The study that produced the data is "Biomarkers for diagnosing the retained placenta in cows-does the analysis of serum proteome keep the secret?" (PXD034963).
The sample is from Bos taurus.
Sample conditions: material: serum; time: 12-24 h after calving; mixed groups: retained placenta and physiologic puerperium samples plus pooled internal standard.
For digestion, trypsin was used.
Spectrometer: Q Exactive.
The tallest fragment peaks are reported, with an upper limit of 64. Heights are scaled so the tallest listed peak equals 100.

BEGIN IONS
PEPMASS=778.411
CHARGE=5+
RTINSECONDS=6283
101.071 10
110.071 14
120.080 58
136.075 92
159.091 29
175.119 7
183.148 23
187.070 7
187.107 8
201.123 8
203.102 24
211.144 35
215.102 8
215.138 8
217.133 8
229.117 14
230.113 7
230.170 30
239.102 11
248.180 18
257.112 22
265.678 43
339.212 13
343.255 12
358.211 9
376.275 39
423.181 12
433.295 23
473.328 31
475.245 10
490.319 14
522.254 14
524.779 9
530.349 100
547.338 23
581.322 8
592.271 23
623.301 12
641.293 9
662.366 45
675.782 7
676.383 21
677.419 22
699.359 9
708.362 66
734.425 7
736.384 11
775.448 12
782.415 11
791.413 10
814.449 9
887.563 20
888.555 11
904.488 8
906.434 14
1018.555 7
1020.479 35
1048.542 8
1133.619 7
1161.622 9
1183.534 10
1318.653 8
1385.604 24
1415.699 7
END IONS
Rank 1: [TMT6plex]-IFGEDDNYSDVVDAAPPTRPGAGAGSVLPLFPGK[TMT6plex]
Confidence: strong, 90%
Close rivals: none close
Chemical formula: C170[13C]8H273N41[15N]2O54 | Explained intensity: 56% | Cleavages seen: 14 of 33 | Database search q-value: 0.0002 | From protein: Serpin family D member 1 (SERPIND1, F6R4P6) | Position in protein: 154-187 | Taxon: Bos taurus | Order not fixed by the main ion series: S9-D10, V11-L28, P29-L30
Fragment annotation:
- y3, 530.349
- Imm-Y, 136.075
- Imm-F, 120.080
- y3^2+, 265.678
- y1, 376.275
- int. LP, 211.144
- b7, 1020.479
- whole tag, 230.170
- b10, 1385.604
- int. LP-28, 183.148
- y2, 433.295
- b3, 547.338
- y4, 677.419
- b4, 676.383
- y6, 887.563
- b2, 490.319
- b6, 906.434
- y4^2+, 339.212
- b1, 343.255
- b8, 1183.534
- b5, 791.413
- int. PLF, 358.211
- int. SV, 187.107
- int. DV, 215.102
- int. GE, 187.070